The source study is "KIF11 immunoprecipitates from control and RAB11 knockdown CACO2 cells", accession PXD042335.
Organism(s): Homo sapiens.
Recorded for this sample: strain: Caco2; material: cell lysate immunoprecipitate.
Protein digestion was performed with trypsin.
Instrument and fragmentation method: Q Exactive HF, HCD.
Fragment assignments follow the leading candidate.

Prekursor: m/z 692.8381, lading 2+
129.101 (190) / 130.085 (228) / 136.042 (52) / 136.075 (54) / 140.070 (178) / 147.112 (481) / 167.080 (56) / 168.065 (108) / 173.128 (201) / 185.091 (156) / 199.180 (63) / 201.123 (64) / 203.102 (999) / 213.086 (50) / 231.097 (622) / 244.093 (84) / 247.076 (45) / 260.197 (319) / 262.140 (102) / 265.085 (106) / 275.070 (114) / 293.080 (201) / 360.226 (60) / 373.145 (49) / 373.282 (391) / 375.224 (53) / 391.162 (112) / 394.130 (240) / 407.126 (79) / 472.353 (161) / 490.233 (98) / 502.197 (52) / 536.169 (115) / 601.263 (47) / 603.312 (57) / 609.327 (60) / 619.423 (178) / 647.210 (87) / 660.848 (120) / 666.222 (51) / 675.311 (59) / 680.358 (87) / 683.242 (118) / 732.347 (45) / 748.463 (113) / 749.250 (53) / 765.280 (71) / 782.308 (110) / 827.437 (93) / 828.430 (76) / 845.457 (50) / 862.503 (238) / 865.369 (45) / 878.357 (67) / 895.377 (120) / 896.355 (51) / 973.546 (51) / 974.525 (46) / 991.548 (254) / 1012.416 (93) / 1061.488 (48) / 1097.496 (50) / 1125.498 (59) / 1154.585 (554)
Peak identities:
* 147.112 = y1 +K
* 260.197 = y2 +I
* 373.282 = y3 +L
* 472.353 = y4 +V
* 619.423 = y5 +F
* 748.463 = y6 +E
* 862.503 = y7 +N
* 991.548 = y8 +E
* 1154.585 = y9 +M[Dioxidation]
* 231.097 = b2 +TE
* 394.130 = b3 +M[Dioxidation]
* 1125.498 = b9
* 129.101 = y1-H2O
* 130.085 = y1-NH3
* 973.546 = y8-H2O
* 974.525 = y8-NH3
* 213.086 = b2-H2O
* 203.102 = a2
* 244.093 = internal EN
* 265.085 = internal EM[Dioxidation]-CO
* 275.070 = internal EM[Dioxidation]-H2O
* 293.080 = internal EM[Dioxidation]
* 391.162 = internal NEF
* 407.126 = internal M[Dioxidation]EN
* 490.233 = internal NEFV
* 536.169 = internal EM[Dioxidation]EN
Peptide call: TEM[Dioxidation]ENEFVLIK
How sure: 0.90
Mods: dioxidation on M3 | Formula: C60H97N13O22S | Monoisotopic mass: 1383.6592 Da | Error: +1.8 ppm | Share of listed intensity explained: 67% | Backbone bonds with an ion: 9 of 10 | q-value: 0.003 | Species: Homo sapiens | Neutral mass: 1383.662 Da | Stretches of unproven order: T1-E2